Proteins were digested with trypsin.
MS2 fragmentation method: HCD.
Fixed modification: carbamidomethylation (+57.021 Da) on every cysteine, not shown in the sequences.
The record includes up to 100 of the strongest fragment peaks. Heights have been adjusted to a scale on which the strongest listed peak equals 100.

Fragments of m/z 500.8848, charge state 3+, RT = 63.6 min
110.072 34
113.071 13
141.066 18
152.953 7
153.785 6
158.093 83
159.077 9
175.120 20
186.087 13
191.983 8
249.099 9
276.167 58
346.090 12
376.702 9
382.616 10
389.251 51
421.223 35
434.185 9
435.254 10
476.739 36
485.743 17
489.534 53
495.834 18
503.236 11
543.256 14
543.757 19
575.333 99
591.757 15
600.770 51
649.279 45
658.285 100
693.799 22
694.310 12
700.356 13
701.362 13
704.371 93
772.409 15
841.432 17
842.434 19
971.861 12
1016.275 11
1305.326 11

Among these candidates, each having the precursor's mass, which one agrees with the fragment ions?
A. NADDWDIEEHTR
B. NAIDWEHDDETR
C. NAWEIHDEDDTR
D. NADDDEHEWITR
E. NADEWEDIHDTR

Chosen: D (NADDDEHEWITR). Series b and y, matched ions: 7 for A, 5 for B, 5 for C, 13 for D and 6 for E.

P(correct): 99%
Fragment ions:
- 658.285: y10²⁺
- 575.333: y4
- 704.371: y5
- 158.093: a2
- 276.167: y2
- 389.251: y3
- 600.770: y9²⁺
- 649.279: y10-H2O²⁺
- 476.739: y7-H2O²⁺
- 421.223: y6²⁺
- 110.072: Imm-H
- 693.799: y11²⁺
- 175.120: y1
- 543.757: y8²⁺ iso1
- 485.743: y7²⁺
- 841.432: y6
- 591.757: y9-H2O²⁺
- 543.256: y8²⁺
- 186.087: b2
- 346.090: internal DDD